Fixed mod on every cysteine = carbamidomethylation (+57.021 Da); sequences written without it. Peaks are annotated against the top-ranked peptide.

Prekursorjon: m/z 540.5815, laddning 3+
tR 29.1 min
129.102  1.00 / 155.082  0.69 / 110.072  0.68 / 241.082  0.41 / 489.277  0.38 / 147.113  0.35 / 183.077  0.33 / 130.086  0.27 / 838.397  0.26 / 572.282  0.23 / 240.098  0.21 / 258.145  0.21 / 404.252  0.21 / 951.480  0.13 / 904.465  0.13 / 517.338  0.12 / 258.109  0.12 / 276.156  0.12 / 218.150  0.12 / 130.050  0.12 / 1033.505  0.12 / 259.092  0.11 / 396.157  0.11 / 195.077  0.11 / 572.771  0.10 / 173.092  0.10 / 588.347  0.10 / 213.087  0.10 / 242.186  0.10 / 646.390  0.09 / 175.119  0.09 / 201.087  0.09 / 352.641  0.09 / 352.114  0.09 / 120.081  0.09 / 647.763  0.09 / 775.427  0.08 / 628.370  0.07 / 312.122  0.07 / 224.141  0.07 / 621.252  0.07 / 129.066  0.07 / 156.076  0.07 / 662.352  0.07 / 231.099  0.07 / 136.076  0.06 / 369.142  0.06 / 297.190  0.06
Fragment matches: {"147.113": "y1", "276.156": "y2", "404.252": "y3", "517.338": "y4", "775.427": "y6", "904.465": "y7", "1033.505": "y8", "201.087": "b2", "129.102": "y1-H2O", "130.086": "y1-NH3", "258.145": "y2-H2O", "628.370": "y5-H2O", "572.282": "y9-H2O++", "572.771": "y9-NH3++", "183.077": "b2-H2O", "312.122": "b3-H2O", "173.092": "a2"}
Plausible peptides:
#1 EAEEQEEEELKEK	0.99
Precursor mass error: +1.0 ppm
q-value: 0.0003
Protein match: glutamate synthase (NADH) (LOC101254281, A0A3Q7FKX4)
Protein positions: 1653-1665
Measured neutral mass: 1618.723 Da

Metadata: The biological material was derived from Solanum lycopersicum. Digested with trypsin. MS/MS acquired on Q Exactive.